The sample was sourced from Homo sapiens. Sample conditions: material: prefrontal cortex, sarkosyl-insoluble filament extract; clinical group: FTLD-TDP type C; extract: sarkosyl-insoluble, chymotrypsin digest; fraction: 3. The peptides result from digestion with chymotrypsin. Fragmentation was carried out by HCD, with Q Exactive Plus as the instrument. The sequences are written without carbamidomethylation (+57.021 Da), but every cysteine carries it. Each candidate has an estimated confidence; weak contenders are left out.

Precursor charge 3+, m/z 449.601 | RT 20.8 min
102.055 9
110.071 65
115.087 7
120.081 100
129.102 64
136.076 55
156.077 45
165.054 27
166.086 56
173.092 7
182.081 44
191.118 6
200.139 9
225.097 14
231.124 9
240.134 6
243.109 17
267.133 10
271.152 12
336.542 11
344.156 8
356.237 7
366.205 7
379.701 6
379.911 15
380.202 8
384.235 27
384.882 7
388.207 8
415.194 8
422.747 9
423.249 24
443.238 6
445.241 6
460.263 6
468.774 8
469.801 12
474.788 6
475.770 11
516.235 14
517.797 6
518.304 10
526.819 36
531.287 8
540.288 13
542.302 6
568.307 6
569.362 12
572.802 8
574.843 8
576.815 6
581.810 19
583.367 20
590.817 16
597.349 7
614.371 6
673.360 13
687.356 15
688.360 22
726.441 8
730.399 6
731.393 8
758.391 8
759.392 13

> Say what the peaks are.
imm Y 136.076
y1 182.081
b6^2 356.237
b8^2 469.801
b9-NH3^2 518.304
b9^2 526.819
b10-NH3^2 574.843
b5 583.367

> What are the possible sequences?
- RIGQKKQVNIY (almost certain)

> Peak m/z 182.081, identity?
m/z: 182.081 | Ion: y1 | Description: the last residue (Y), charge 1+

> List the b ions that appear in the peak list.
b5, b6, b8 and b9.